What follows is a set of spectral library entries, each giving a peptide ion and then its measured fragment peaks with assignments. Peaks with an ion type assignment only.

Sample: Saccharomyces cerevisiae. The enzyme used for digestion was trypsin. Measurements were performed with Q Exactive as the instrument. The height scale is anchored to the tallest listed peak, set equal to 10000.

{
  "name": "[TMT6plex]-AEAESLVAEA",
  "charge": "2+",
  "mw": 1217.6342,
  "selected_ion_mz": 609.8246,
  "mz_array": [143.118, 171.113, 173.129, 201.088, 201.124, 219.098, 230.171, 270.110, 273.214, 288.120, 290.136, 301.208, 402.256, 430.251, 473.293, 501.289, 602.337, 630.331, 689.369, 699.353, 717.363, 802.453, 812.437, 830.448, 901.521, 929.519],
  "intensity_array": [486, 670, 200, 4995, 228, 341, 2299, 289, 351, 183, 230, 717, 236, 1479, 210, 1477, 526, 3350, 1201, 4692, 10000, 1680, 1803, 5322, 218, 707],
  "ion": ["int VA-CO", "int VA", "int SL-CO", "y2-H2O", "int SL", "y2", "intact tag", "int AES-H2O", "a1", "int AES", "y3", "b1", "a2", "b2", "a3", "b3", "a4", "b4", "a5", "b5-H2O", "b5", "a6", "b6-H2O", "b6", "a7", "b7"]
}
Estimated confidence: 0.99

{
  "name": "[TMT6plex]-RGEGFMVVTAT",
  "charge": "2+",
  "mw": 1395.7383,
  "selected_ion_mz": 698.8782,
  "mz_array": [120.066, 120.081, 171.150, 173.092, 173.129, 183.113, 191.103, 199.144, 201.124, 230.171, 231.117, 274.141, 386.273, 388.717, 454.238, 503.772, 553.306, 555.310, 572.334, 594.825, 603.830, 612.331, 629.357, 748.432, 759.400, 776.427, 879.472, 890.441, 907.467, 978.541, 989.510, 1006.536, 1077.610, 1088.576, 1105.604, 1188.640],
  "intensity_array": [1636, 482, 185, 3218, 341, 742, 1020, 239, 389, 889, 188, 871, 435, 2466, 10000, 7954, 2727, 206, 439, 3525, 533, 421, 209, 916, 1742, 2445, 3193, 2042, 6499, 5928, 987, 3933, 2864, 181, 732, 389],
  "ion": ["y1", "imm(F)", "int VV-CO", "y2-H2O", "int VT-CO", "int VT-H2O", "y2", "int VV", "int VT", "intact tag", "int MV", "y3-H2O", "b1", "b5^2", "b6^2", "b7^2", "b8^2", "b3-NH3", "b3", "b9-H2O^2", "b9^2", "b4-NH3", "b4", "a5", "b5-NH3", "b5", "a6", "b6-NH3", "b6", "a7", "b7-NH3", "b7", "a8", "b8-NH3", "b8", "b9-H2O"]
}
Estimated confidence: 0.99

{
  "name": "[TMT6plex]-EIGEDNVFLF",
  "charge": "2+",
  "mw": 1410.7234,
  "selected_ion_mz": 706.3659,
  "mz_array": [120.081, 166.087, 230.171, 279.171, 359.214, 472.299, 529.320, 658.363, 773.389, 859.439, 869.421, 887.433, 958.513, 986.502],
  "intensity_array": [10000, 839, 3359, 632, 1436, 1328, 891, 1589, 3391, 1199, 569, 8906, 747, 1230],
  "ion": ["imm(F)", "y1", "intact tag", "y2", "b1", "b2", "b3", "b4", "b5", "a6", "b6-H2O", "b6", "a7", "b7"]
}
Estimated confidence: 0.99

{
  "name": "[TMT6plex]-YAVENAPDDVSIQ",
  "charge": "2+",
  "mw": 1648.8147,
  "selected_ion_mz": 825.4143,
  "mz_array": [136.076, 147.077, 173.129, 185.093, 187.108, 201.124, 213.088, 226.083, 230.171, 243.135, 244.094, 260.161, 284.126, 328.115, 365.239, 393.234, 399.152, 427.184, 436.277, 464.272, 514.217, 535.346, 563.340, 664.389, 692.383, 778.433, 806.426, 849.468, 860.440, 877.463, 1089.543, 1187.545, 1204.570, 1372.666],
  "intensity_array": [673, 8911, 1365, 1213, 505, 439, 4451, 373, 5273, 391, 412, 1223, 467, 5220, 1233, 4517, 802, 476, 508, 3970, 392, 695, 4578, 555, 5156, 1163, 10000, 2188, 444, 7476, 656, 679, 3081, 933],
  "ion": ["imm(Y)", "y1", "int SI-CO", "int PD-CO", "int VS", "int SI", "int PD", "int EN-H2O", "intact tag", "y2-NH3", "int EN", "y2", "int APD", "int PDD", "a1", "b1", "int APDD", "int PDDV", "a2", "b2", "int PDDVS", "a3", "b3", "a4", "b4", "a5", "b5", "a6", "b6-NH3", "b6", "b8", "b9-NH3", "b9", "b11-H2O"]
}
Estimated confidence: 0.99

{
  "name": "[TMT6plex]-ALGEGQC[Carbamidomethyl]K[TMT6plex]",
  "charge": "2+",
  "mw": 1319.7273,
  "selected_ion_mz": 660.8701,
  "mz_array": [230.171, 273.213, 301.208, 376.276, 386.297, 414.292, 471.314, 536.307, 572.363, 600.357, 647.341, 651.866, 657.379, 664.368, 704.362, 721.387, 757.443, 785.439, 850.428, 907.451, 917.472, 945.465, 1020.535],
  "intensity_array": [10000, 1642, 4144, 2682, 826, 1669, 712, 1583, 617, 1331, 303, 380, 643, 291, 295, 1943, 582, 1089, 608, 2672, 431, 486, 1754],
  "ion": ["intact tag", "a1", "b1", "y1", "a2", "b2", "b3", "y2", "a4", "b4", "y3-NH3", "parent-H2O^2", "b5", "y3", "y4-NH3", "y4", "a6", "b6", "y5", "y6", "a7", "b7", "y7"]
}
Estimated confidence: 0.99